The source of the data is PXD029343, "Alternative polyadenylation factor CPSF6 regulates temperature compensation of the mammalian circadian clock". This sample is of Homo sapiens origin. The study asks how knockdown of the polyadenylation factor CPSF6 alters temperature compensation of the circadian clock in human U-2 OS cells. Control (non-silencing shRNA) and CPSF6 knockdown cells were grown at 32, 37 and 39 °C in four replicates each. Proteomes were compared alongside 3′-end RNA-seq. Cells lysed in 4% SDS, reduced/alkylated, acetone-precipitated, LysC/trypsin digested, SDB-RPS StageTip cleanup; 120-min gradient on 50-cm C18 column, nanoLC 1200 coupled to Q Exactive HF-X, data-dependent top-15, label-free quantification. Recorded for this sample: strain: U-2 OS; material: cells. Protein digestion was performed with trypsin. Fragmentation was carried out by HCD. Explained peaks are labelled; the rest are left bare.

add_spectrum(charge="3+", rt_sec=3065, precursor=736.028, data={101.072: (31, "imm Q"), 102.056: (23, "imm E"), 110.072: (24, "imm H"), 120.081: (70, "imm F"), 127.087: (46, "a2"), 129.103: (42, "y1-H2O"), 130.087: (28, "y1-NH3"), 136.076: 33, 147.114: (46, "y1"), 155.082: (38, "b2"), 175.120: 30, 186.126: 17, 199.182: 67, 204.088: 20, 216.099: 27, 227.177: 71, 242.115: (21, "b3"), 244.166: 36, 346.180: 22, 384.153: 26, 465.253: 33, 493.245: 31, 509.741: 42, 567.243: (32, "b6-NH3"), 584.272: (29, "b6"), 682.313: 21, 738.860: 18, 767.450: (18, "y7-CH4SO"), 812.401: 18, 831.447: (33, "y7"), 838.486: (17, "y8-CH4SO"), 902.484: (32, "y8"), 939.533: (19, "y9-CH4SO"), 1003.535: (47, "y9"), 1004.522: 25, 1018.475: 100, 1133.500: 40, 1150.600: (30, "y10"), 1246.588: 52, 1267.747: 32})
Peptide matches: {"GPSENVSQEQFTASM[Oxidation]SHLLK": "90%"}
Modified residues: oxidation on M15 | Formula: C93H148N26O34S | Matched intensity: 45% | Backbone bonds with an ion: 8 of 19 | Protein's organism: Homo sapiens | Observed mass: 2205.062 Da | Residues whose order the peaks leave open: G1-P2, E4-V6, S7-Q10, S14-L19